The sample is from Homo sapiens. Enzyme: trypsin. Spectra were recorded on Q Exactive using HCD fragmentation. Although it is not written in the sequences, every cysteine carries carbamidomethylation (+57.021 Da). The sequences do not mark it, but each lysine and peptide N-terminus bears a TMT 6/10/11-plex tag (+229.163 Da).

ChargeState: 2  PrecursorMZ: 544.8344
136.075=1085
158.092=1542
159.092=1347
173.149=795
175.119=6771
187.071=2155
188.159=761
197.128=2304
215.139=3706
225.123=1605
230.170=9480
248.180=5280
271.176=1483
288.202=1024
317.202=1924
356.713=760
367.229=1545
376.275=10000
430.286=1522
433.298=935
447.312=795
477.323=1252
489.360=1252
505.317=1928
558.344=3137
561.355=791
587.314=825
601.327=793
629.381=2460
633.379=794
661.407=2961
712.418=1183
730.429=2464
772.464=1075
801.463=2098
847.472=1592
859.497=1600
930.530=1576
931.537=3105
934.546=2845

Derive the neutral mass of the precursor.
Mass (neutral) 1087.654 Da, computed as (m/z − 1.00728) × 2.

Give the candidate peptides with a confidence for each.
{"SLQATALR": "confident, 99%"}

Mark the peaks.
158.092 -> y1-NH3 | 175.119 -> y1 | 230.170 -> tag ion | 271.176 -> y2-NH3 | 288.202 -> y2 | 317.202 -> b1 | 430.286 -> b2 | 558.344 -> b3 | 629.381 -> b4 | 712.418 -> b5-H2O | 730.429 -> b5 | 772.464 -> y7 | 801.463 -> b6

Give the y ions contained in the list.
y1, y2 and y7.